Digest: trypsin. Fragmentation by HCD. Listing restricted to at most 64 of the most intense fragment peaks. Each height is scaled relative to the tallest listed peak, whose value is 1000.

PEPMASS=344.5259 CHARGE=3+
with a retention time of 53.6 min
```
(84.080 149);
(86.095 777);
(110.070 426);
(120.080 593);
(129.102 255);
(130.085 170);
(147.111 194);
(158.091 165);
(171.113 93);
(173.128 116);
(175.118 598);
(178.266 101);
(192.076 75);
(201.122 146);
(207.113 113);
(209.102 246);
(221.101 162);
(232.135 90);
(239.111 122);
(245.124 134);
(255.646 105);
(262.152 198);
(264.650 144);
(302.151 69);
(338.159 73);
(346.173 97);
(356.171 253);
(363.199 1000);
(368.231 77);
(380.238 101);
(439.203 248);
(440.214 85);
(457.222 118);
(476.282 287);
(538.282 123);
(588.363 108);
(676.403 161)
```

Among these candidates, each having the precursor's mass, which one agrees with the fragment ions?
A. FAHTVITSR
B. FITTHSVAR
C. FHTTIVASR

Answer: A, FAHTVITSR. Ion matches (b and y): 7 for A, 1 for B and 2 for C.

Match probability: 99%
Labelled peaks: 86.095 (immonium L/I); 110.070 (immonium H); 120.080 (immonium F); 158.091 (y1-NH3); 173.128 (internal TV-CO); 175.118 (y1); 201.122 (internal TV); 209.102 (internal AH); 245.124 (y2-NH3); 262.152 (y2); 338.159 (b3-H2O); 346.173 (y3-NH3); 356.171 (b3); 363.199 (y3); 439.203 (b4-H2O); 457.222 (b4); 476.282 (y4); 538.282 (b5-H2O); 676.403 (y6)